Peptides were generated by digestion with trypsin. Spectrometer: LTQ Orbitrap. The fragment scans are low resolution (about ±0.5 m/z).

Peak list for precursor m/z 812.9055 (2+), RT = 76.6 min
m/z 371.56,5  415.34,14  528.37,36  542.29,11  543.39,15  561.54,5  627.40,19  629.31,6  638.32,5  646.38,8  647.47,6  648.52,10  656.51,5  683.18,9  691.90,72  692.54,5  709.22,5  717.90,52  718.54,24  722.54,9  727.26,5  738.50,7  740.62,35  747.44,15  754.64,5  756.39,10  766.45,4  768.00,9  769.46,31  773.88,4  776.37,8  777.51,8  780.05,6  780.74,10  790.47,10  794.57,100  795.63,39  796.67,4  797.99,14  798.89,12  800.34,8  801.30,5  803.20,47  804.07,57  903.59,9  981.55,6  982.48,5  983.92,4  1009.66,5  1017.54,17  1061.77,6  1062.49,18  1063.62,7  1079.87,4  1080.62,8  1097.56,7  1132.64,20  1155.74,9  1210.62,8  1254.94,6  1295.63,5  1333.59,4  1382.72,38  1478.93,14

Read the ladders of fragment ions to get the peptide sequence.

The precursor is at m/z 812.9055, its charge is 2+, and its neutral mass is 1623.796 Da.

From a start of water plus a proton (19.018), the y ions read from the C-terminal end:
y 415.34: +396.32 = unidentified residues
y 528.37: +113.03 = L/I
y 627.40: +99.03 = V
y 740.62: +113.22 = L/I
y 903.59: +162.97 = Y
y 1017.54: +113.95 = N
y 1132.64: +115.10 = D
y 1295.63: +162.99 = Y
y 1382.72: +87.09 = S
From the final y ion to the full peptide (MH+): 242.08 = a gap that may be E + L/I, or K/Q + N (this step gives no order)

b series, reading in from the N-terminus, initial value a proton (1.007):
b 1097.56: +1096.55 = unidentified residues
b 1210.62: +113.06 = L/I
From: last b ion; to: whole peptide (MH+ - H2O); difference: 396.17 = unidentified residues

Putting the steps together: {242.08}SYDNYLVL{396.32}. This is not a full sequence. Read L as L or I.

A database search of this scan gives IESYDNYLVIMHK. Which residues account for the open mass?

242.08 Da is IE, whose residues add up to 242.127.
396.32 Da is MHK, whose residues add up to 396.194.
The whole peptide comes to 1623.797 Da, against 1623.796 measured.

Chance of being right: 99%
Fragment annotation:
y3 415.34
y4 528.37
y5 627.40
y6 740.62
y7 903.59
y8 1017.54
y9 1132.64
y10 1295.63
y10++ 648.52
y11 1382.72
y11++ 691.90
y12++ 756.39
b9 1097.56
b10 1210.62
y12-H2O++ 747.44
b8-NH3 981.55
b9-NH3 1080.62
y6-H2O or b6 722.54
prec-H2O++ 804.07